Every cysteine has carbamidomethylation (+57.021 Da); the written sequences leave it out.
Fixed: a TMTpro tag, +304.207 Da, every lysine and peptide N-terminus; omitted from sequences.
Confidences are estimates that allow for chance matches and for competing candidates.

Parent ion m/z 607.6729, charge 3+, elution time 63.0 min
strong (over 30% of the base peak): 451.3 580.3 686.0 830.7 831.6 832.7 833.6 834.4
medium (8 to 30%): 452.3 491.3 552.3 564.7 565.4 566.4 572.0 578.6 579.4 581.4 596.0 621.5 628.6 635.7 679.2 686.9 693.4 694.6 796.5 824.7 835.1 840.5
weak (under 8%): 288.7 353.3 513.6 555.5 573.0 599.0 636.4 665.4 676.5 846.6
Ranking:
1) RDEFEFLEK - confident
Modified residues: only the fixed ones
Monoisotopic mass: 1819.9965 Da
Backbone bonds with an ion: 6 of 8
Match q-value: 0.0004
Protein match: E3 ubiquitin/ISG15 ligase TRIM25 (TRIM25, Q14258)
Position in protein: 302-310
Protein's organism: Homo sapiens
Measured neutral mass: 1819.997 Da
Stretches of unproven order: R1-D2, F4-E5
Ion assignments: b_2(2+) at 288.7 | b_3(2+) at 353.3 | y_1 at 451.3 | y_1 13C at 452.3 | b_5(2+) at 491.3 | b_6(2+) at 564.7 | y_2 at 580.3 | y_2 13C at 581.4 | b_7(2+) at 621.5 | b_8(2+) at 686.0 | y_3 at 693.4 | y_4 at 840.5

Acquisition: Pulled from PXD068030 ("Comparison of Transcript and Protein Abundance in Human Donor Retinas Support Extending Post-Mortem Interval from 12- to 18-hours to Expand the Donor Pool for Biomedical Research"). Origin (species): Homo sapiens. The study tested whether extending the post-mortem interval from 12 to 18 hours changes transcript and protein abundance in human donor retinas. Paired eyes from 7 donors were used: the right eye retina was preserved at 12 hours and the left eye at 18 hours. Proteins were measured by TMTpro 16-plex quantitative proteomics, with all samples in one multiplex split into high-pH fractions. Experimental condition: material: retina (macular punch inferior to fovea); mixed in multiplex: post-mortem interval 12 h and 18 h, 7 donors; fraction: high pH fraction 22% acetonitrile. Protein cleavage by trypsin. Instrument: Orbitrap Eclipse, CID. Fragments were measured at unit resolution, so match them within 0.5 m/z.